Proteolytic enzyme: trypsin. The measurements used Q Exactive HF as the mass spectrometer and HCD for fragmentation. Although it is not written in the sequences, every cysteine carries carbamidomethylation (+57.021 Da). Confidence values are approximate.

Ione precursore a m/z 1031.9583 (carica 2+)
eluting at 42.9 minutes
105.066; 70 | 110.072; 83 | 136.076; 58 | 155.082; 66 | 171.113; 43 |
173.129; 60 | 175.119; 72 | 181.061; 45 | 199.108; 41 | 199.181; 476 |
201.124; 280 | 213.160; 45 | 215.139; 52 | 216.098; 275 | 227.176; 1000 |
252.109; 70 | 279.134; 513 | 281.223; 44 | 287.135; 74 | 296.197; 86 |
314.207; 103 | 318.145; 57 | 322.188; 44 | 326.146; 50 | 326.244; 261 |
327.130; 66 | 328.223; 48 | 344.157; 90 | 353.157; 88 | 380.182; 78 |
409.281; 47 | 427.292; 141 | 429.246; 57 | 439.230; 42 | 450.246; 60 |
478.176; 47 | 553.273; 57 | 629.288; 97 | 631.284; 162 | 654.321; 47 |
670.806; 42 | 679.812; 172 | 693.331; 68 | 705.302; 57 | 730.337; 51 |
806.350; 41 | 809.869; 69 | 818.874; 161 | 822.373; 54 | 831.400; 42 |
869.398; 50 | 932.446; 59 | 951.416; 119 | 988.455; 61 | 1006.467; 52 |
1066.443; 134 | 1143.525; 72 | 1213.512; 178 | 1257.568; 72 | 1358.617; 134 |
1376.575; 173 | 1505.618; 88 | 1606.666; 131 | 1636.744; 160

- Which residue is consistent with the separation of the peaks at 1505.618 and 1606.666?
  The residue matching the gap of 101.048 is threonine (T), residue mass 101.048.

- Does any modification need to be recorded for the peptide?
  No.

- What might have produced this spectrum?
  SQAGLTEYFDEENEQFR
Assignment confidence: 0.99

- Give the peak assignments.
  imm Y = 136.076, y1 = 175.119, b2 = 216.098, b3 = 287.135, y2 = 322.188, b4-H2O = 326.146, b4-NH3 = 327.130, b4 = 344.157, b5-H2O = 439.230, y3 = 450.246, y5 = 693.331, y6 = 822.373, y7 = 951.416, y8 = 1066.443, y9 = 1213.512, y10 = 1376.575, y11 = 1505.618, y12 = 1606.666

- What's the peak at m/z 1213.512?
  Ion: y9. m/z: 1213.512. Corresponds to the last 9 residues (FDEENEQFR), charge 1+.